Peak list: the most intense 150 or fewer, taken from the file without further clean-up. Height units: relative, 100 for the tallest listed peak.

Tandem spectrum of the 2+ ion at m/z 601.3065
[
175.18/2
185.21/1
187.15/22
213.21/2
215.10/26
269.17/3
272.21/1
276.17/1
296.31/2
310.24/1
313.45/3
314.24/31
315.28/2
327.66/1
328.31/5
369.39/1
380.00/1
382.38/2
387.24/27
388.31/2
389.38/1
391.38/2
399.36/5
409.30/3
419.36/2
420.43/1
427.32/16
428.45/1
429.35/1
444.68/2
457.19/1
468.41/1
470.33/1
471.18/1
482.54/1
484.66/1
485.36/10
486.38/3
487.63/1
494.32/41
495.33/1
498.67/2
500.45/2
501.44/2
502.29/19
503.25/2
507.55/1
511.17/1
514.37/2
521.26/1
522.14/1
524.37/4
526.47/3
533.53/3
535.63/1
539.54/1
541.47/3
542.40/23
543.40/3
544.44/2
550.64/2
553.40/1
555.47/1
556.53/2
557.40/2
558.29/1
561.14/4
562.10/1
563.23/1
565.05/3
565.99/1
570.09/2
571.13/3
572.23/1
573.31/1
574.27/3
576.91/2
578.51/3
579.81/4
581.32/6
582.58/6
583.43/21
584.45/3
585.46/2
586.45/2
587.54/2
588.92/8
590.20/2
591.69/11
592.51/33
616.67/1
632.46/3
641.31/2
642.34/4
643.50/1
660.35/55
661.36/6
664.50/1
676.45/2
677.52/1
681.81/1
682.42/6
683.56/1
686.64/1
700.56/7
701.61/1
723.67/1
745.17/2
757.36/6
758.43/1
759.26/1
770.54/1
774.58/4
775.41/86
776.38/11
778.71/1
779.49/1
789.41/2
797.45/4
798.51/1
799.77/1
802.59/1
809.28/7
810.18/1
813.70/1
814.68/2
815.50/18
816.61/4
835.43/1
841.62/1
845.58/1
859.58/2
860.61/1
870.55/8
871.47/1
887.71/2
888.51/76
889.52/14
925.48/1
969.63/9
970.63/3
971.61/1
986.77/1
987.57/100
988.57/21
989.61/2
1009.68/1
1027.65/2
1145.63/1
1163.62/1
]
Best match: TIVLDGTDPDR, very strong
Mods: none | Calculated monoisotopic mass: 1200.5986 Da | Precursor error: -0.2 ppm | Intensity explained: 76% | Bond coverage: 7 of 10 | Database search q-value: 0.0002 | From protein: Uridylate kinase (pyrH, A0A558GF61) | Protein's organism: Haloferax volcanii
Assignments: 987.57 y_9, 775.41 y_7, 888.51 y_8, 660.35 y_6, 494.32 y_9 2+, 592.51 prec-H2O 2+, 314.24 b_3, 387.24 y_3, 215.10 b_2, 542.40 b_5, 187.15 a_2, 988.57 y_9 iso1, 502.29 y_4, 815.50 b_8, 427.32 b_4, 889.52 y_8 iso1, 776.38 y_7 iso1, 485.36 y_4-NH3 or y_9-H2O 2+, 969.63 y_9-H2O, 870.55 y_8-H2O, 700.56 b_7, 757.36 y_7-H2O, 682.42 b_7-H2O, 581.32 b_6-H2O, 661.36 y_6 iso1, 399.36 a_4, 816.61 b_8 iso1, 524.37 b_5-H2O, 797.45 b_8-H2O, 642.34 y_6-H2O, 543.40 b_5 iso1, 409.30 b_4-H2O, 970.63 y_9-H2O iso1, 1027.65 b_10, 503.25 y_4 iso1, 798.51 b_8-H2O iso1, 701.61 b_7 iso1, 683.56 b_7-H2O iso1, 643.50 y_6-H2O iso1, 428.45 b_4 iso1, 758.43 y_7-H2O iso1

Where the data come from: Sample species: Haloferax volcanii. Sample conditions: strain: H66; genotype: wild type; material: cells; extract: cytosolic fraction; medium: Hv-Ca medium with uracil; time: exponential phase (OD650 0.6-0.74). Proteolytic enzyme: trypsin. Fragment spectra were generated by CID and measured on LTQ Orbitrap Velos. Fragments were measured at unit resolution, so match them within 0.5 m/z.